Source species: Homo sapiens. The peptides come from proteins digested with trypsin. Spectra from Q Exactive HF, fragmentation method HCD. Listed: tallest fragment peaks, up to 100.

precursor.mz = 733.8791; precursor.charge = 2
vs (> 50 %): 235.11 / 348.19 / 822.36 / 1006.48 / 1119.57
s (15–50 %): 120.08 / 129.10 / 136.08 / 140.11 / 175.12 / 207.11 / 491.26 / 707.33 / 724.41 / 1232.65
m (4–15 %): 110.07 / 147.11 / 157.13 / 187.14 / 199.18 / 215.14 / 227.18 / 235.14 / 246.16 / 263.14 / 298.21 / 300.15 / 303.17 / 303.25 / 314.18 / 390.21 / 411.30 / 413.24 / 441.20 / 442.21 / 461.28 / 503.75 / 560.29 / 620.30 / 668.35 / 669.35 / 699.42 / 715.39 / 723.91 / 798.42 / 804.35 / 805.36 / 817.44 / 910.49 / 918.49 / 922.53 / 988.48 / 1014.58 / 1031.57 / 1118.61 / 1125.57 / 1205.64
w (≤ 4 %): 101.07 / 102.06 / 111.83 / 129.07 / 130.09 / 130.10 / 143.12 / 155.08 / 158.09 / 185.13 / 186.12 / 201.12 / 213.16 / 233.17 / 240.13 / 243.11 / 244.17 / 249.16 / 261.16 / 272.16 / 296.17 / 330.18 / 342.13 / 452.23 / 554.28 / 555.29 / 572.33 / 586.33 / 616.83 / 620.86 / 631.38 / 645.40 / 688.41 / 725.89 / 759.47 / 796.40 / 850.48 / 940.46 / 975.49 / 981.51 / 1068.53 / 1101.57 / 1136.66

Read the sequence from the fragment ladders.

The precursor has m/z 733.8791 and charge 2+, which gives a neutral mass of 1465.744 Da.

y ladder as read from the C-terminus, with water plus a proton (19.018) as the base:
y1 175.12: +156.10 = R
y3 390.21: +215.09 = a gap that could be N + T, or Q + S
y4 491.26: +101.05 = T
y5 620.30: +129.04 = E
y6 707.33: +87.03 = S
y7 822.36: +115.03 = D
y ion 1006.48: +184.12 = a gap that could be A + L/I
y ion 1119.57: +113.09 = L/I
y ion 1232.65: +113.08 = L/I
Delta mass, final y ion to intact peptide (MH+): 234.10 = a gap that could be A + Y, or F + S, or H + P

Beginning at a proton (1.007), read the b ions from the N-terminus:
b2 235.11: +234.10 = a gap that could be A + Y, or F + S, or H + P
b3 348.19: +113.08 = L/I
b4 461.28: +113.09 = L/I
b ion 645.40: +184.12 = a gap that could be A + L/I

These steps get as far as {234.10}LL{184.12}DSET{215.09}R, leaving the gaps open. Mass does not tell L from I, so L stands for either.

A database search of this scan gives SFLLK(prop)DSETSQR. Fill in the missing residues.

234.10: SF, 234.100 by calculation
184.12: K(prop), 184.121 by calculation
215.09: SQ, 215.091 by calculation
Peptide mass: 1465.741 Da (calculated).

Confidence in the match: 0.90
Explained peaks:
y7: 822.36
y8: 1006.48
b2: 235.11
y9: 1119.57
b3: 348.19
a2: 207.11
y6: 707.33
y1: 175.12
y4: 491.26
y10: 1232.65
immonium F: 120.08
y8^2+: 503.75
y9^2+: 560.29
LL-28 internal: 199.18
LK(prop) internal: 298.21
y3: 390.21
y5: 620.30
b4: 461.28
K(prop)D internal: 300.15
LLK(prop) internal: 411.30
LK(prop)D internal: 413.24
y7-18 M+1: 805.36
y7-18: 804.35
LL internal: 227.18
y10^2+: 616.83
b5: 645.40
FL internal: 261.16
immonium Q: 101.07
b3-18: 330.18
K(prop)D-28 internal: 272.16
FL-28 internal: 233.17
immonium E: 102.06
y1-17: 158.09